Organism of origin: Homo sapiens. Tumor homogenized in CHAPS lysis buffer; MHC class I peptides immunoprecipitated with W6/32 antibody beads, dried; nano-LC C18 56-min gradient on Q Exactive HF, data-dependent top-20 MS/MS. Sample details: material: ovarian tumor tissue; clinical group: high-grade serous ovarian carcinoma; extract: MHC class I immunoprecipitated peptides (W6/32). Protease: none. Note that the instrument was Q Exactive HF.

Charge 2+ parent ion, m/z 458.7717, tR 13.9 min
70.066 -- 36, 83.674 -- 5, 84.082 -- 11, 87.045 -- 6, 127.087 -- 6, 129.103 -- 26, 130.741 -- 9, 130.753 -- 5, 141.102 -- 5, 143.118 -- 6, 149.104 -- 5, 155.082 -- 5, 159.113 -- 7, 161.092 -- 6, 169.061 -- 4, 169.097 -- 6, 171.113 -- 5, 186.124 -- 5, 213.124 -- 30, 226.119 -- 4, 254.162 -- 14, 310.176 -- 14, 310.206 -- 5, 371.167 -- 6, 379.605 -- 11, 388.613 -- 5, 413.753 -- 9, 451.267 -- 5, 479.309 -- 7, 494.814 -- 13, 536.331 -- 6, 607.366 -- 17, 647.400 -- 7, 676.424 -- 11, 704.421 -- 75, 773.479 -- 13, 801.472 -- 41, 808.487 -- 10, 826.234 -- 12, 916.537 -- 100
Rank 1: RPKPAGPPP
ID confidence: high, 90%
Alternative assignments: PRKPPQPP - very low, 10%
Calculated mass: 915.5290 Da | Precursor error: -0.2 ppm | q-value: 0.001 | Neutral mass: 915.529 Da | Residues the ladder does not order: R1-P2, K3-P4, A5-G6
Peak labels (best match): 916.54 (p), 704.42 (b7), 801.47 (b8), 70.07 (imm P), 213.12 (y2), 607.37 (b6), 254.16 (b2), 310.18 (y3), 773.48 (a8), 84.08 (imm K-NH3), 676.42 (a7), 479.31 (b4), 169.10 (PA internal), 127.09 (GP-CO internal), 141.10 (PA-CO internal), 155.08 (GP internal), 451.27 (PKPAG internal), 226.12 (PAG internal)